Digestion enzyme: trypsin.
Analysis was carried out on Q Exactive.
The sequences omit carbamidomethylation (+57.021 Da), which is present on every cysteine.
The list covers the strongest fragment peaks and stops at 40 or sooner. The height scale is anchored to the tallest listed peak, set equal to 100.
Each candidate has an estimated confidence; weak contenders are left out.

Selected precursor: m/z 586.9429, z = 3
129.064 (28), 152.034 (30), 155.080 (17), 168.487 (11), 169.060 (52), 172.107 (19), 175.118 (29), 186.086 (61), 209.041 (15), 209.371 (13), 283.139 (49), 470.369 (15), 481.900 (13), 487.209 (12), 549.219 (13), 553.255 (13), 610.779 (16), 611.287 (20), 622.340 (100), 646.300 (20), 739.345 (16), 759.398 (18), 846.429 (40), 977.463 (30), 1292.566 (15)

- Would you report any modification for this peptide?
  No.

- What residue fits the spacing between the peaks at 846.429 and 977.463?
  Measured gap 131.034 versus residue mass 131.040: a match to methionine (M).

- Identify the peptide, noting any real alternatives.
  {"GQPGQAGWMSHPAAHAR": "very high"}

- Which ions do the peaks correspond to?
  129.064 AG internal | 155.080 PG internal | 169.060 b2-17 | 175.118 y1 | 186.086 b2 | 283.139 b3 | 610.779 y11^2 | 622.340 y6 | 646.300 y12^2 | 759.398 y7 | 846.429 y8 | 977.463 y9

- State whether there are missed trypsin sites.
  Count: 0.

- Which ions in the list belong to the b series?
  b2 and b3.

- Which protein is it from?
  TldD/PmbA family protein (NITMOv2_4831, A0A0K2GK14), residues 456 to 472.

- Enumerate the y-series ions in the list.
  y1, y6, y7, y8, y9, y11 and y12.